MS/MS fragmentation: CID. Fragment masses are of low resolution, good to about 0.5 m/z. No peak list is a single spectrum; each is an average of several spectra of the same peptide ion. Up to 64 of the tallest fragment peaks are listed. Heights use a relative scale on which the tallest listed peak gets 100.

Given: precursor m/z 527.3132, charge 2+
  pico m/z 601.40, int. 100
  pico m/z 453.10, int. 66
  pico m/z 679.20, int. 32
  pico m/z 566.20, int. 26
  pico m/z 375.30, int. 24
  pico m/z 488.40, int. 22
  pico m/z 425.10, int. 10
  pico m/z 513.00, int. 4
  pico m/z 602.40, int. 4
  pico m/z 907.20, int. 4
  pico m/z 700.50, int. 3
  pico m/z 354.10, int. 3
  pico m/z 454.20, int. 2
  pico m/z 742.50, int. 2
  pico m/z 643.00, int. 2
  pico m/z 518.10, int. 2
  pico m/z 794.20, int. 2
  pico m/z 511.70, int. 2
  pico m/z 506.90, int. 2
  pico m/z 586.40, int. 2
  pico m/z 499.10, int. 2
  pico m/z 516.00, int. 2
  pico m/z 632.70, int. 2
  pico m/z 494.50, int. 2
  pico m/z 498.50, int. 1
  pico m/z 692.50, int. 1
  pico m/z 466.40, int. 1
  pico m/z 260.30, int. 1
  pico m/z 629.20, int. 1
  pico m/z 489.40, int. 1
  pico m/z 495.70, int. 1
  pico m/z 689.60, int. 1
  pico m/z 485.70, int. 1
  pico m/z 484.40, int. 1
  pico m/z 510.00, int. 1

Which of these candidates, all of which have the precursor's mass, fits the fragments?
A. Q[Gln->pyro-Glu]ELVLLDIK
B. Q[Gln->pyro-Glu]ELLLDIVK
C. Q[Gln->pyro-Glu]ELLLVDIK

Answer A: Q[Gln->pyro-Glu]ELVLLDIK. Series b and y, matched ions: 11 for A, 3 for B and 7 for C.

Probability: 99%
Marked peaks:
b3	354.10
y3	375.30
a4	425.10
b4	453.10
b4 M+1	454.20
y4	488.40
y4 M+1	489.40
b5	566.20
y5	601.40
y5 M+1	602.40
b6	679.20
y6	700.50
b8	907.20